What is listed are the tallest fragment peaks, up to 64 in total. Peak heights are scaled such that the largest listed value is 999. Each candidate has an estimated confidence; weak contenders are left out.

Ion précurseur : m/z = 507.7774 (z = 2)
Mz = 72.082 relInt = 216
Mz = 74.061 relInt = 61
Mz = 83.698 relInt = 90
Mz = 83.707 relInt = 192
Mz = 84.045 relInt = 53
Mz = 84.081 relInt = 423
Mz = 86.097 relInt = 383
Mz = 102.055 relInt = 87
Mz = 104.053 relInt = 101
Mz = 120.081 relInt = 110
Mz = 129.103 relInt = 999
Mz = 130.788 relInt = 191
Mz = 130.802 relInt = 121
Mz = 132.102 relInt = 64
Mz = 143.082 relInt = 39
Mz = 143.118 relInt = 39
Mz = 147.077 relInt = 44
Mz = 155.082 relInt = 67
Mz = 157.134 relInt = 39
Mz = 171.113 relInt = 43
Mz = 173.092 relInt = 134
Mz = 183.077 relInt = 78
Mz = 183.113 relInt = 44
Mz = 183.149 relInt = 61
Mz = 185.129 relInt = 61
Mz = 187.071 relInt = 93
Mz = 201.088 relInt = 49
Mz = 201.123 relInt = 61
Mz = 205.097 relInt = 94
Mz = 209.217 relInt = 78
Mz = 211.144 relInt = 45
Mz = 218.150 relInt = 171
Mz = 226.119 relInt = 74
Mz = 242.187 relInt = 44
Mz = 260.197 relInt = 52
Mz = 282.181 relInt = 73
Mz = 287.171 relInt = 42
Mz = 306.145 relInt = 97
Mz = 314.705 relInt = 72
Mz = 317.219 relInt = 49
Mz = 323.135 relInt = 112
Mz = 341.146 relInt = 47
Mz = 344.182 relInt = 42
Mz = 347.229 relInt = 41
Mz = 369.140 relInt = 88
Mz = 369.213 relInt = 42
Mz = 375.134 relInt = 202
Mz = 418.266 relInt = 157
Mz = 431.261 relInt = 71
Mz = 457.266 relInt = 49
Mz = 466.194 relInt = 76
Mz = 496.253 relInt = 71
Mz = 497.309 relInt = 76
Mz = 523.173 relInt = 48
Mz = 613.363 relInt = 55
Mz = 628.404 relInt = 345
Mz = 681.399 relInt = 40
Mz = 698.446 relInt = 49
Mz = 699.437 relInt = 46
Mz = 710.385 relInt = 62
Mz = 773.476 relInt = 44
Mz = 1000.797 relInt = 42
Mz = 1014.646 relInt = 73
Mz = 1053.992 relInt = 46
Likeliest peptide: EAADPLASKL
Estimated confidence: near certain, 99%
Intensity explained: 35% | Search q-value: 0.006 | Protein: Coatomer subunit beta (COPB1, P53618) | Residues: 704-713 | Species: Homo sapiens | Observed mass: 1013.540 Da
Marked peaks:
m/z 84.045: imm. E-H2O
m/z 84.081: imm. K-NH3
m/z 86.097: imm. L/I
m/z 102.055: a1
m/z 132.102: y1
m/z 173.092: a2
m/z 183.077: b2-H2O
m/z 201.088: b2
m/z 242.187: y2-H2O
m/z 260.197: y2
m/z 282.181: int PLA
m/z 287.171: int ASK
m/z 314.705: y6++
m/z 347.229: y3
m/z 369.140: b4-H2O
m/z 369.213: int PLAS
m/z 418.266: y4
m/z 466.194: b5-H2O
m/z 497.309: int PLASK
m/z 628.404: y6

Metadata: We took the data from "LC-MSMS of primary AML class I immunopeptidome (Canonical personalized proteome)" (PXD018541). Sample source (organism): Homo sapiens. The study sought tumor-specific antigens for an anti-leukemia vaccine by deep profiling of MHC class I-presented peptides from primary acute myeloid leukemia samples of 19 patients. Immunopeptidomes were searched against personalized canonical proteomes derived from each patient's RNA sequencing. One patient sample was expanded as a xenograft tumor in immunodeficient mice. The peptides were measured without protease digestion. Measured on Q Exactive HF.